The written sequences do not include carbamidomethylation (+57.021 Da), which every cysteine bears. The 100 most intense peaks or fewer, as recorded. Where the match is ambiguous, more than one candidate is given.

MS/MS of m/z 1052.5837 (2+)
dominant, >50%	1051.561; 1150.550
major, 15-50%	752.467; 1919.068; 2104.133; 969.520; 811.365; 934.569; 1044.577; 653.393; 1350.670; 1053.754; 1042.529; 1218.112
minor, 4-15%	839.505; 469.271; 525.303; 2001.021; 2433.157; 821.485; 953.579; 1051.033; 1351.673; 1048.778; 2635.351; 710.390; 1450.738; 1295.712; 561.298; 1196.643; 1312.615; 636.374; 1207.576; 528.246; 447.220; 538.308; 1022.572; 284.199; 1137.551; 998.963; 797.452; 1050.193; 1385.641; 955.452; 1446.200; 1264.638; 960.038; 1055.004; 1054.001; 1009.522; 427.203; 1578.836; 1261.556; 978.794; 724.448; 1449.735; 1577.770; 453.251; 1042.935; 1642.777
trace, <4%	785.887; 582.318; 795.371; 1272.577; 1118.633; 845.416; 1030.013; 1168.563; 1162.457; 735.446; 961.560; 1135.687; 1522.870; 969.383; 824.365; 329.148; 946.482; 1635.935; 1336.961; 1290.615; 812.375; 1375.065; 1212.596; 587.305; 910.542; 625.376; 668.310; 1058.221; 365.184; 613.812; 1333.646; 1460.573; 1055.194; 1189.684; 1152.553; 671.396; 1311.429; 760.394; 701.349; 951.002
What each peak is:
582.318	b6+
710.390	b7+
960.038	y17++
969.520	y8+
1022.572	b10+
1118.633	b11-NH3+
1196.643	y10+
1295.712	y11+
1522.870	y13+
1635.935	y14+
1919.068	y17+
Top hit: GQPSVLQVVNLPIVERPVC
Confidence: 25%

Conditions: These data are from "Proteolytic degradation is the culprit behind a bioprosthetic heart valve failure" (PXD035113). The sample was taken from Homo sapiens. The peptides come from proteins digested with trypsin. MS/MS acquired on maXis.